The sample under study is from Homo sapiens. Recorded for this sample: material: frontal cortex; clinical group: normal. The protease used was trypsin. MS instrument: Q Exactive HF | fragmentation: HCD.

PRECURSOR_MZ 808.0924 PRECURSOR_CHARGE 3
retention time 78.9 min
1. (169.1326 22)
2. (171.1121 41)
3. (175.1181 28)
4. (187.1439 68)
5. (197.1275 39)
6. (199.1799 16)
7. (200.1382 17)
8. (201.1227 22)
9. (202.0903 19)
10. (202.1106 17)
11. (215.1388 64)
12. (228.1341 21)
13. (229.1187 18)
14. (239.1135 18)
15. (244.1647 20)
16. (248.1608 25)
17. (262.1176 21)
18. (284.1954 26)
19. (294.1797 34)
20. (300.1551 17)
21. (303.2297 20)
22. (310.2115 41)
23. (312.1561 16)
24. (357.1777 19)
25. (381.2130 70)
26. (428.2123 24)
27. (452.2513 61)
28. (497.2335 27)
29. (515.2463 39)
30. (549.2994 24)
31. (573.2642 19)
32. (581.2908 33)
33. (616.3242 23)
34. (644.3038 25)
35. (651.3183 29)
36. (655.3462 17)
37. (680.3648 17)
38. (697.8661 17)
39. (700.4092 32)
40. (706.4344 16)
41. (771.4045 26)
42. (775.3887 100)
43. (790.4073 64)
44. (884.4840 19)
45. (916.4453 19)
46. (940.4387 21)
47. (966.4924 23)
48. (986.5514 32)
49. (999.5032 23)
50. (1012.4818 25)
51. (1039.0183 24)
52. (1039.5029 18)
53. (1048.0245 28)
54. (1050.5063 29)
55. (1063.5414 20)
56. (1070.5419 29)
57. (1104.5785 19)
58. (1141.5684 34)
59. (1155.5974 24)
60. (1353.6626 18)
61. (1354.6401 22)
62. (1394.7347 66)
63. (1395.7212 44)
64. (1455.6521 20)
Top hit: LTLYDIAHTPGVAADLSH[Carbamidomethyl]IETK, probability 30%; or LTLYDIAHTPGVAADLSHIE[Carbamidomethyl]TK, probability 5%; or something else, probability 65%
Positional isomers that this scan does not fully resolve.
Interpreted peaks under the best match:
1. (169.1326 22) = ?
2. (171.1121 41) = ?
3. (175.1181 28) = ?
4. (187.1439 68) = a2
5. (197.1275 39) = b2-18
6. (199.1799 16) = ?
7. (200.1382 17) = ?
8. (201.1227 22) = ?
9. (202.0903 19) = ?
10. (202.1106 17) = ?
11. (215.1388 64) = b2
12. (228.1341 21) = int(GVA)
13. (229.1187 18) = ?
14. (239.1135 18) = ?
15. (244.1647 20) = ?
16. (248.1608 25) = y2
17. (262.1176 21) = ?
18. (284.1954 26) = ?
19. (294.1797 34) = ?
20. (300.1551 17) = int(DIA)
21. (303.2297 20) = ?
22. (310.2115 41) = b3-18
23. (312.1561 16) = ?
24. (357.1777 19) = int(VAAD)
25. (381.2130 70) = ?
26. (428.2123 24) = ?
27. (452.2513 61) = ?
28. (497.2335 27) = ?
29. (515.2463 39) = ?
30. (549.2994 24) = ?
31. (573.2642 19) = ?
32. (581.2908 33) = ?
33. (616.3242 23) = ?
34. (644.3038 25) = ?
35. (651.3183 29) = ?
36. (655.3462 17) = ?
37. (680.3648 17) = ?
38. (697.8661 17) = y13^2+
39. (700.4092 32) = ?
40. (706.4344 16) = ?
41. (771.4045 26) = y6
42. (775.3887 100) = ?
43. (790.4073 64) = ?
44. (884.4840 19) = y7
45. (916.4453 19) = ?
46. (940.4387 21) = ?
47. (966.4924 23) = y18^2+
48. (986.5514 32) = ?
49. (999.5032 23) = y8
50. (1012.4818 25) = ?
51. (1039.0183 24) = y19-18^2+
52. (1039.5029 18) = y19-17^2+
53. (1048.0245 28) = y19^2+
54. (1050.5063 29) = ?
55. (1063.5414 20) = ?
56. (1070.5419 29) = y9
57. (1104.5785 19) = y20^2+
58. (1141.5684 34) = y10
59. (1155.5974 24) = ?
60. (1353.6626 18) = ?
61. (1354.6401 22) = ?
62. (1394.7347 66) = y13
63. (1395.7212 44) = ?
64. (1455.6521 20) = ?